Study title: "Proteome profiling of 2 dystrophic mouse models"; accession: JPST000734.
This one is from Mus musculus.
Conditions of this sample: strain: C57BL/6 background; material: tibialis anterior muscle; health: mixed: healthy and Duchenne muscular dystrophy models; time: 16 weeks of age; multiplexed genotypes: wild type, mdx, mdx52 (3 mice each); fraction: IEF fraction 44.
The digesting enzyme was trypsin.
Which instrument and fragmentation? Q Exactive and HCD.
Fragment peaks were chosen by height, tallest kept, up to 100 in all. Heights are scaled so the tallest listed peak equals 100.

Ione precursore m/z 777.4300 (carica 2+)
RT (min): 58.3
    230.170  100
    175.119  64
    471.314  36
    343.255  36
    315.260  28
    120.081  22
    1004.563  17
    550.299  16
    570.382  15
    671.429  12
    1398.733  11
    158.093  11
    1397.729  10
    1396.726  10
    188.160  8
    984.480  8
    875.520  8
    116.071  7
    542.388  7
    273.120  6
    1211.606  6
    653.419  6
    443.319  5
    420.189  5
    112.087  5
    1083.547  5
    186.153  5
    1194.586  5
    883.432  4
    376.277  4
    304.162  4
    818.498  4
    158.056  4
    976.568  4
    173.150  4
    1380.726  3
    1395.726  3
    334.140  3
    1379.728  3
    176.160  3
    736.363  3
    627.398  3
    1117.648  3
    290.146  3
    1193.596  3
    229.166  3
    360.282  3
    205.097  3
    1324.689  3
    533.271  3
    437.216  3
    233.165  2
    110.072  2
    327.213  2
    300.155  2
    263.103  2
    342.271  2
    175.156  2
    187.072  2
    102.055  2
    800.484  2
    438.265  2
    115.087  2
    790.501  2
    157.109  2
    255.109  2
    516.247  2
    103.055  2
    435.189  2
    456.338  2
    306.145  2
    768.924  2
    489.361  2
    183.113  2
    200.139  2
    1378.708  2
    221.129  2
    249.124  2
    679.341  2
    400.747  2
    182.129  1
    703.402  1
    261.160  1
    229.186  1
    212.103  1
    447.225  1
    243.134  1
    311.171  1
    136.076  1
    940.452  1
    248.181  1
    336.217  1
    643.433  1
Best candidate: [TMT6plex]-IQVTFGELFDR
Est. probability: 0.99
Lower-ranked matches: -
Modifications: a TMT 6/10/11-plex tag on the N-terminus
Molecular formula: C69[13C]4H113N16[15N]O20
Calculated mass: 1552.8452 Da
Matched intensity: 79%
Cleavages seen: 10 of 10
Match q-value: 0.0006
From protein: Actin-binding Rho-activating protein (Abra, Q8BUZ1)
Peaks accounted for:
y1: 175.12
y2: 290.15
y3: 437.22
y4: 550.30
y5: 679.34
y6: 736.36
y7: 883.43
y8: 984.48
y9: 1083.55
y10: 1211.61
b1: 343.26
b2: 471.31
b3: 570.38
b4: 671.43
b5: 818.50
b6: 875.52
b7: 1004.56
b8: 1117.65
y1-H2O: 157.11
y1-NH3: 158.09
y2-NH3: 273.12
y3-NH3: 420.19
y4-NH3: 533.27
y10-H2O: 1193.60
y10-NH3: 1194.59
b4-H2O: 653.42
b5-H2O: 800.48
a1: 315.26
a2: 443.32
a3: 542.39
a4: 643.43
a5: 790.50
a7: 976.57
prec-NH3++: 768.92
internal GE: 187.07
internal FG: 205.10
internal TF-CO: 221.13
internal LF-CO: 233.17
internal EL: 243.13
internal TF: 249.12
internal LF: 261.16
internal FD: 263.10
internal GEL: 300.16
internal TFG: 306.15
internal FGE: 334.14
internal TFGE: 435.19
internal FGEL: 447.23
E immonium: 102.06
R-NH3 immonium: 112.09
F immonium: 120.08
whole tag: 230.17